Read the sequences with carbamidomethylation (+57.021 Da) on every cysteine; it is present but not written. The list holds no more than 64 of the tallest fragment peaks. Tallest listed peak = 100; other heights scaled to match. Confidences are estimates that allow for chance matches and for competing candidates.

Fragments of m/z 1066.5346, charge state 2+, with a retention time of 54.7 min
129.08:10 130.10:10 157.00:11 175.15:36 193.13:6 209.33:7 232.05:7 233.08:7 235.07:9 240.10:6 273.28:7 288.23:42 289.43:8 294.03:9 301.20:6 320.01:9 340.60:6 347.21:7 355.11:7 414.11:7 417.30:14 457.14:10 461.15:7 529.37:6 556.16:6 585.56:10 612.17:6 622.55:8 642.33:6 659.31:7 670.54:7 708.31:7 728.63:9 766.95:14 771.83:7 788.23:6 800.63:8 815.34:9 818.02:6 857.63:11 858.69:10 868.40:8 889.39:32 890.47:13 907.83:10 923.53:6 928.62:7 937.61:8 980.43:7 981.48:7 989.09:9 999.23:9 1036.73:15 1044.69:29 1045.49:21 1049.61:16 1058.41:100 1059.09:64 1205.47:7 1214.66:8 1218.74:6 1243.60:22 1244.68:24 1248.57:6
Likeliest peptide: RYHATGELLSDETIEELR (99%)
Calculated mass: 2131.0546 Da; Precursor error: +0.0 ppm; Bond coverage: 9 of 17; From protein: 3-isopropylmalate dehydrogenase (leuB, I7G821); Residues: 45-62
Ion assignments: 175.15 -> y1, 288.23 -> y2, 417.30 -> y3, 659.31 -> y5, 889.39 -> y7, 320.01 -> b2, 457.14 -> b3, 815.34 -> b7, 928.62 -> b8, 1243.60 -> b11, 157.00 -> y1-H2O, 529.37 -> y4-NH3, 642.33 -> y5-NH3, 612.17 -> b5-NH3, 129.08 -> a1, 1058.41 -> p-NH3^2, 890.47 -> y7 isotope

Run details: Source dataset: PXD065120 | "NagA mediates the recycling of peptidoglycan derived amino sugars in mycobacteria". Sample species: Mycolicibacterium smegmatis. Recorded for this sample: material: whole cells; medium: Middlebrook 7H9; time: mid-exponential phase (OD600 0.8); genotype: nagA deletion mutant. Cleavage enzyme: trypsin. Data acquired on Orbitrap Fusion. Low-resolution MS/MS; allow 0.5 m/z on fragment masses.